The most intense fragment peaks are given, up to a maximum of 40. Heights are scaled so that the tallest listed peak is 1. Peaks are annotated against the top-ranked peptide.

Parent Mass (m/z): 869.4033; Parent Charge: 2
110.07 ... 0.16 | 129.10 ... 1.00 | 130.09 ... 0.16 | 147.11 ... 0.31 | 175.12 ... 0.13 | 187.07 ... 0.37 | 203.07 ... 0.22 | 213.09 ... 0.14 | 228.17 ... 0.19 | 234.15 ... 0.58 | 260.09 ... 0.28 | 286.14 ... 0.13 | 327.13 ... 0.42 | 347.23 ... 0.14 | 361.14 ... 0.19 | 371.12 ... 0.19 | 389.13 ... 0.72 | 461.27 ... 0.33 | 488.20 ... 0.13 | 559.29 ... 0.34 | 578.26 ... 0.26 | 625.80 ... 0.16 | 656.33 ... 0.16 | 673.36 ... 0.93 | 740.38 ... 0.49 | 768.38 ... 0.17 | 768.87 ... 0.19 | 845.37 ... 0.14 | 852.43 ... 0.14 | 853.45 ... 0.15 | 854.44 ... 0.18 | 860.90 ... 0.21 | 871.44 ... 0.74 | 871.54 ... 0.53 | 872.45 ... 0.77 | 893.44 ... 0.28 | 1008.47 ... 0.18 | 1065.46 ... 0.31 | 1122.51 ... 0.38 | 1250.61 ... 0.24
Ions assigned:
m/z 147.11: y1
m/z 234.15: y2
m/z 347.23: y3
m/z 461.27: y4
m/z 673.36: y6
m/z 893.44: y8
m/z 1008.47: y9
m/z 1122.51: y10
m/z 1250.61: y11
m/z 625.80: y11++
m/z 768.38: y14++
m/z 203.07: b2
m/z 260.09: b3
m/z 389.13: b4
m/z 488.20: b5
m/z 845.37: b8
m/z 1065.46: b10
m/z 129.10: y1-H2O
m/z 130.09: y1-NH3
m/z 656.33: y6-NH3
m/z 371.12: b4-H2O
m/z 361.14: a4
m/z 860.90: p-NH3++
m/z 187.07: int. GE
m/z 213.09: int. PD
m/z 228.17: int. VK
m/z 286.14: int. GEV
m/z 327.13: int. PDN
m/z 768.87: y14++ M+1
Ranked matches:
* SDGEVKNDGYPDNLSK: confident, 99%
Mods: none
Formula: C72H112N20O30
Calculated mass: 1736.7853 Da
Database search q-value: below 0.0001
Protein: Tyrosine specific protein phosphatases domain-containing protein (CAALFM_C500750CA, A0A1D8PN11)
Location: 418-433
Order taken from the database: S1-D2, G9-Y10, P11-D12

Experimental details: The biological material was derived from Candida albicans. Proteolysis: trypsin. Precursors were fragmented using HCD; instrument: LTQ Orbitrap Elite.